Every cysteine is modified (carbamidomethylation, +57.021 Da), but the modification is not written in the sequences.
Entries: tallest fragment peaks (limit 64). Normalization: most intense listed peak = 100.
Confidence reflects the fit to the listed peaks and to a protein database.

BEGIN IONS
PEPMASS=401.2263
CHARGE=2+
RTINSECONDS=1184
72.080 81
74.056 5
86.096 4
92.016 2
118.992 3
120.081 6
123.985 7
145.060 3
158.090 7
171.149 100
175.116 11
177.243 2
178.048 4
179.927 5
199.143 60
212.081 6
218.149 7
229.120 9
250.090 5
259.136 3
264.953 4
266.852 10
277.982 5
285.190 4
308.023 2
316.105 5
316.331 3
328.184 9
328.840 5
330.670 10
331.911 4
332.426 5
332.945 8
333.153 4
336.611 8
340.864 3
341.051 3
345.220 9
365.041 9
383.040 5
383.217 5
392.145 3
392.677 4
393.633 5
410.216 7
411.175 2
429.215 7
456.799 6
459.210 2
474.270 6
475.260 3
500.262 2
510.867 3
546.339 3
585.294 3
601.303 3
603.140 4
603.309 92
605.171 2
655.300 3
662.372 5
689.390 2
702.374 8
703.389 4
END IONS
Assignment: VVEEGLR
Reliability: 98%
Lower-ranked matches: n/a
Modifications: none | Elemental formula: C34H60N10O12 | Calculated mass: 800.4392 Da | Matched intensity: 64% | Bonds covered: 5 of 6 | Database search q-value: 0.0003 | Protein match: Mechanosensitive ion channel family protein (BM92_12150, M0IVM7) | Residues: 47-53 | Precursor neutral mass: 800.438 Da | Stretches of unproven order: G5-L6
Peak identities:
72.080,imm(V)
86.096,imm(L/I)
158.090,y1-NH3
171.149,a2
175.116,y1
199.143,b2
229.120,y4-NH3^2
328.184,b3
345.220,y3
474.270,y4
585.294,y5-H2O
603.309,y5
702.374,y6

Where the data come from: The sample analysed here came from Haloferax mediterranei ATCC 33500. Experimental condition: strain: R-4 (ATCC 33500); material: membrane fraction (detergent micelles); genotype: wild type; treatment: anaerobic with 50 mM nitrate (denitrifying); time: 6 days anaerobic incubation; medium: 20% salt water with 0.5% yeast extract; extract: Triton X-100 solubilised membrane proteins; method: reversed-phase peptide LC, positive ESI QTOF, Auto MS/MS. The digestion used trypsin. Fragmentation type: CID.